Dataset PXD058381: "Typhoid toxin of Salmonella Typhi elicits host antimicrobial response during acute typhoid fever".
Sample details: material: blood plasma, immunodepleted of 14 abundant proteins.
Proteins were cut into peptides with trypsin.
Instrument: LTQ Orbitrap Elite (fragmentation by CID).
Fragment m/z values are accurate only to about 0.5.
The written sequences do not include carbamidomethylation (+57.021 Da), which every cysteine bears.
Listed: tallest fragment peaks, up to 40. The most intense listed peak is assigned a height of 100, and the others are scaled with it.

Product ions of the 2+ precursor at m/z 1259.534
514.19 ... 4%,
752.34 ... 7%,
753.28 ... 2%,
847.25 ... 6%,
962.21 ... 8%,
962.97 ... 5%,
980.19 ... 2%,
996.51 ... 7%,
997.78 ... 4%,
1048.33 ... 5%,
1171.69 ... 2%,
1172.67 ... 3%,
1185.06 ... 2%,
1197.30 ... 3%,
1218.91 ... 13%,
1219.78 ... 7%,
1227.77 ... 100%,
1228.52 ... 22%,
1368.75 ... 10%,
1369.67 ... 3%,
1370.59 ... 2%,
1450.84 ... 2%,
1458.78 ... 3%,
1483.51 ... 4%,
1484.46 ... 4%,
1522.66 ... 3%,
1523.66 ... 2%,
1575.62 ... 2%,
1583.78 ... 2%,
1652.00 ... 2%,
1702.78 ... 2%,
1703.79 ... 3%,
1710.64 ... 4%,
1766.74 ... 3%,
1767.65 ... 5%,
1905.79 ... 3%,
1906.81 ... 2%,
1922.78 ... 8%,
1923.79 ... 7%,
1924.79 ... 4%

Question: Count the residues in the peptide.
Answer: It has 21 residues.

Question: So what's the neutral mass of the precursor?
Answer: 2517.053 Da, found by subtracting 1.00728 from the m/z and multiplying the difference by 2.

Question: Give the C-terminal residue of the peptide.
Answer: Lysine (K).

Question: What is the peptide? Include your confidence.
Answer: (fo)-M(ox)FTTAPDQVDKEDEDFQESNK 85%

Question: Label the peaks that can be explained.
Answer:
mz,ion
752.34,y6
996.51,y8
1368.75,y11
1483.51,y12
1710.64,y14
1922.78,y16
1522.66,b13
1766.74,b15
1905.79,y16-NH3
753.28,y6 isotope
1369.67,y11 isotope
1523.66,b13 isotope
1906.81,y16-NH3 isotope
1923.79,y16 isotope

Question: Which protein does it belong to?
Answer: Ceruloplasmin (CP, P00450), residues 599 to 619.

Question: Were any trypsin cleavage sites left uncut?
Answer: Total missed: 1 (after K11).